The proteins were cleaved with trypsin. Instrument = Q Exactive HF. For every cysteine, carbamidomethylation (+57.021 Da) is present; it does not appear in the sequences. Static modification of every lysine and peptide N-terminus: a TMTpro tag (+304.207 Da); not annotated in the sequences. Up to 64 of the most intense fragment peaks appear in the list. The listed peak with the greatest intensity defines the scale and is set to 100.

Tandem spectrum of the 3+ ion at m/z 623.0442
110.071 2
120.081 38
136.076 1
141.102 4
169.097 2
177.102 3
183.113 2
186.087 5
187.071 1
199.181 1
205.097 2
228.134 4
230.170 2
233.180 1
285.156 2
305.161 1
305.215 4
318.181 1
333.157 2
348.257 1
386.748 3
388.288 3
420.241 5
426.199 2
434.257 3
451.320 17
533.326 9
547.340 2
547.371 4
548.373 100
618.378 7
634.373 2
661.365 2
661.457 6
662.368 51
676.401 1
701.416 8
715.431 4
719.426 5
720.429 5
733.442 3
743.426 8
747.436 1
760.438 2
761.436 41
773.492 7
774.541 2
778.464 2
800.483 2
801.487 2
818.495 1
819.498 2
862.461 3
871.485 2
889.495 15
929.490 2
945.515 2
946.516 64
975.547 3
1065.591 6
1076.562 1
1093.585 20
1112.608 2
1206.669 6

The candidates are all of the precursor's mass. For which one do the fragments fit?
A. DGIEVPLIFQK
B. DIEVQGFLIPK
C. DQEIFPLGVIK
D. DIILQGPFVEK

B, i.e. DIEVQGFLIPK.

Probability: 0.99
Labelled peaks: 451.320 (y1), 548.373 (y2), 661.457 (y3), 774.541 (y4), 420.241 (b1), 533.326 (b2), 662.368 (b3), 761.436 (b4), 889.495 (b5), 946.516 (b6), 1093.585 (b7), 1206.669 (b8), 743.426 (b4-H2O), 871.485 (b5-H2O), 929.490 (b6-NH3), 1076.562 (b7-NH3), 634.373 (a3), 733.442 (a4), 1065.591 (a7), 177.102 (GF-CO internal), 186.087 (QG internal), 205.097 (GF internal), 228.134 (VQ internal), 285.156 (VQG internal), 318.181 (GFL internal), 333.157 (QGF internal), 120.081 (immonium F), 305.215 (cleaved tag)